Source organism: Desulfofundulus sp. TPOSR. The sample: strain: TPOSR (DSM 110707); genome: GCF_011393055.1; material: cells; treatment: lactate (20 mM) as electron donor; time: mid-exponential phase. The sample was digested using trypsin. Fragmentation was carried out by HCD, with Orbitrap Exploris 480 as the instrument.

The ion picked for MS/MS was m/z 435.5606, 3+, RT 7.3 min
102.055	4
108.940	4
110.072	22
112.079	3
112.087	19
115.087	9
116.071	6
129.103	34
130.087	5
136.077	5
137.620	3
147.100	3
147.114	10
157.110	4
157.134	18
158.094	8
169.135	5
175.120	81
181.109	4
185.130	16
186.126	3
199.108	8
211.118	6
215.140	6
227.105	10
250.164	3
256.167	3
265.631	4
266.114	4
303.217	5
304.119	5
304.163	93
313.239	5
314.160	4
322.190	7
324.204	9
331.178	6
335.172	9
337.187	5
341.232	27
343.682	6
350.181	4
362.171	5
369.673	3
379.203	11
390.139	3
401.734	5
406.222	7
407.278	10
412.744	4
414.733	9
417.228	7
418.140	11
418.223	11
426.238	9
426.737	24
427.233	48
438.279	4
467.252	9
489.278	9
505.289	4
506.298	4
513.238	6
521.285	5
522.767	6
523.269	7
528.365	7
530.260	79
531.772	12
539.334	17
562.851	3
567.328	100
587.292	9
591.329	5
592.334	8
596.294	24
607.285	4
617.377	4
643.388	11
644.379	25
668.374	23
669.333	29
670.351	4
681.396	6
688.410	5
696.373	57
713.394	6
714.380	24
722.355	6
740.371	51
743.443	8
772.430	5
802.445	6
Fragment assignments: 102.06 is imm E | 112.09 is imm R-NH3 | 157.11 is y1-H2O | 158.09 is y1-NH3 | 175.12 is y1 | 215.14 is a2 | 303.22 is y2 | 401.73 is y7 2+ | 467.25 is y8 2+ | 489.28 is y4 | 522.77 is y9-H2O 2+ | 523.27 is y9-H2O 2+ 13C | 531.77 is y9 2+ | 587.29 is y10-H2O 2+ | 596.29 is y10 2+ | 617.38 is y5 | 688.41 is y6 | 802.45 is y7
Shortlist:
#1 IEEMNAKGEKR: 0.99
Elemental formula: C53H93N17O19S
Monoisotopic mass: 1303.6554 Da
Precursor mass error: +3.5 ppm
Share of listed intensity explained: 18%
Backbone bonds with an ion: 9 of 10
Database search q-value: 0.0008
Measured neutral mass: 1303.660 Da
Stretches of unproven order: G8-E9